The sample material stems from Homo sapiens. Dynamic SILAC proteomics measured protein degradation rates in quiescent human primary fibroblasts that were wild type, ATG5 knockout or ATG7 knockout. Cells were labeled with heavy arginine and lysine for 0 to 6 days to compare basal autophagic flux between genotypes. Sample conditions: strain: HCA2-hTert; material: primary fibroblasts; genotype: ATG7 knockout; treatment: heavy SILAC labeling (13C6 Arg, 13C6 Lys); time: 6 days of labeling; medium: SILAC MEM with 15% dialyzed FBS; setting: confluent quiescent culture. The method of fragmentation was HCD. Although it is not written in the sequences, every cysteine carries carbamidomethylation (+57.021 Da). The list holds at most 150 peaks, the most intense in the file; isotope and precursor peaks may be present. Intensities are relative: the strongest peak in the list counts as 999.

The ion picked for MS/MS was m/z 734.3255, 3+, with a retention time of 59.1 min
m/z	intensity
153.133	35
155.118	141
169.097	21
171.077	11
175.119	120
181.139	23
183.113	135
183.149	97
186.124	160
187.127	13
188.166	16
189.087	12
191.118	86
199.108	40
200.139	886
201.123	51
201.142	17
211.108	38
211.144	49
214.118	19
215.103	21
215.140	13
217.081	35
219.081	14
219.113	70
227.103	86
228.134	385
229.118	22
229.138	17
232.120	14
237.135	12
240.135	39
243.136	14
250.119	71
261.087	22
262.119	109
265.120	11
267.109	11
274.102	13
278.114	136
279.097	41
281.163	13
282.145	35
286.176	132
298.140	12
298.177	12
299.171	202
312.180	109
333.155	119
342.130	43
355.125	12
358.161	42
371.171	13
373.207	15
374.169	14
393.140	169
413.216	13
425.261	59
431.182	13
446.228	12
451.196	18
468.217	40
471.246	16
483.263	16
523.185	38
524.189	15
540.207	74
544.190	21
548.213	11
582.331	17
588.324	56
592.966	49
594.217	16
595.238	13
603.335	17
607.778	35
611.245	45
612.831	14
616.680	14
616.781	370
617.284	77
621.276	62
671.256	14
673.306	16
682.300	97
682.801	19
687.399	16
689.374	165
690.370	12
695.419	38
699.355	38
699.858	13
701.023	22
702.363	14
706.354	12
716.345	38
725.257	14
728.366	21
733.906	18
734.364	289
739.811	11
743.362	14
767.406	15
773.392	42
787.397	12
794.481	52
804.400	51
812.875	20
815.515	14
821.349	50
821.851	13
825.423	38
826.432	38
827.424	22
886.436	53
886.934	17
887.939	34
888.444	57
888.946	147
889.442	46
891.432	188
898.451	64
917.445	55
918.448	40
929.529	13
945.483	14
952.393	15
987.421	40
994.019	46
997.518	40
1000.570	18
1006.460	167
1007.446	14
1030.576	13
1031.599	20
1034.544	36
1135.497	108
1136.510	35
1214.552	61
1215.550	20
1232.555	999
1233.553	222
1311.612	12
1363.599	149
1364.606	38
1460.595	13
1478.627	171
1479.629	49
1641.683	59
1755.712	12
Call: NIAFNYDMPEDSDTYLHR
Chance of being right: 99%
Competing matches: none
Modified residues: none; Chemical formula: C96H137N25O33S; Calculated monoisotopic mass: 2199.9531 Da; Bond coverage: 15 of 17; Protein match: Spliceosome RNA helicase DDX39B (DDX39B, Q13838); Organism: Homo sapiens; Observed mass: 2199.955 Da
Fragment ions: 175.119 = y1; 189.087 = internal DT-CO; 191.118 = internal AF-CO; 199.108 = internal PE-CO; 200.139 = a2; 201.142 = a2 13C; 211.108 = b2-NH3; 217.081 = internal DT; 219.113 = internal AF; 227.103 = internal PE; 228.134 = b2; 229.138 = b2 13C; 250.119 = internal NY-CO; 262.119 = internal FN; 265.120 = internal TY; 278.114 = internal NY; 279.097 = internal YD; 281.163 = b3-H2O; 282.145 = b3-NH3; 299.171 = b3; 312.180 = y2; 333.155 = internal AFN; 342.130 = internal PED; 393.140 = internal NYD; 425.261 = y3; 540.207 = internal FNYD; 544.190 = internal PEDSD; 588.324 = y4; 607.778 = y10-H2O^2; 616.781 = y10^2; 617.284 = y10^2 13C; 682.300 = y11^2; 682.801 = y11^2 13C; 689.374 = y5; 739.811 = y12^2; 804.400 = y6; 821.349 = y13^2; 821.851 = y13^2 13C; 891.432 = y7; 952.393 = b8-NH3; 987.421 = y16^2; 1006.460 = y8; 1135.497 = y9; 1136.510 = y9 13C; 1214.552 = y10-H2O; 1215.550 = y10-H2O 13C; 1232.555 = y10; 1233.553 = y10 13C; 1363.599 = y11; 1364.606 = y11 13C; 1478.627 = y12; 1479.629 = y12 13C; 1641.683 = y13